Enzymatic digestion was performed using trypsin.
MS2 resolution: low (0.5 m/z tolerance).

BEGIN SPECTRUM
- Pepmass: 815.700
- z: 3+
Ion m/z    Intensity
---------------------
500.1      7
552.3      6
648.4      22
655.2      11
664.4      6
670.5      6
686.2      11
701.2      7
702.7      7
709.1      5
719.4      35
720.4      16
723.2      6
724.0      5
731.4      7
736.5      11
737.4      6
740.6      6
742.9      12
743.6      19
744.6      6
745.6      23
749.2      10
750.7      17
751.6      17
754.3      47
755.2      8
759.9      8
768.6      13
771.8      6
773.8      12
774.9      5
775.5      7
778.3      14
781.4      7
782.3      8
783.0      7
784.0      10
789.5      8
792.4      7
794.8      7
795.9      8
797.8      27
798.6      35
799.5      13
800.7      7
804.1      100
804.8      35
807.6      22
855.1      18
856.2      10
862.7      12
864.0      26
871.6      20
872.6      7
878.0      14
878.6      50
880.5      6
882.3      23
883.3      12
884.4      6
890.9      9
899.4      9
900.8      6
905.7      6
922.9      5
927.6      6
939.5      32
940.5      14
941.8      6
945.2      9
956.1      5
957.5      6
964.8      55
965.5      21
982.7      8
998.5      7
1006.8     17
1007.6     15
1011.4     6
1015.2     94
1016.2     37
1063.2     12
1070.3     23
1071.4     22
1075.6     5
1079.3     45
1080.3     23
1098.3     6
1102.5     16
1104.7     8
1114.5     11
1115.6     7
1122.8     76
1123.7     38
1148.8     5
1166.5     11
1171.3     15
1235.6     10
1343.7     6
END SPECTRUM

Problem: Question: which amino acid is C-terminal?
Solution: Arginine, R.

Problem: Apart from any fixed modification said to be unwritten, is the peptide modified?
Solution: No, none.

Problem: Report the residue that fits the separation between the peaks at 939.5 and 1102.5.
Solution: Gap 163.0: tyrosine (Y), residue mass 163.1.

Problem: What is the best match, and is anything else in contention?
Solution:
1. NSSQTWQLHFNYGYANTEER (0.99)

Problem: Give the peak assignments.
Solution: y5 at 648.4, y6 at 719.4, y7 at 882.3, y8 at 939.5, y9 at 1102.5, y12++ at 750.7, y13++ at 807.6, y14++ at 871.6, y15++ at 964.8, y16++ at 1015.2, y17++ at 1079.3, y18++ at 1122.8, y19++ at 1166.5, b11 at 1343.7, b12++ at 754.3, b14++ at 864.0, b15++ at 899.4, b6-H2O at 686.2, b14-H2O++ at 855.1, y6 M+1 at 720.4, y7 M+1 at 883.3, y8 M+1 at 940.5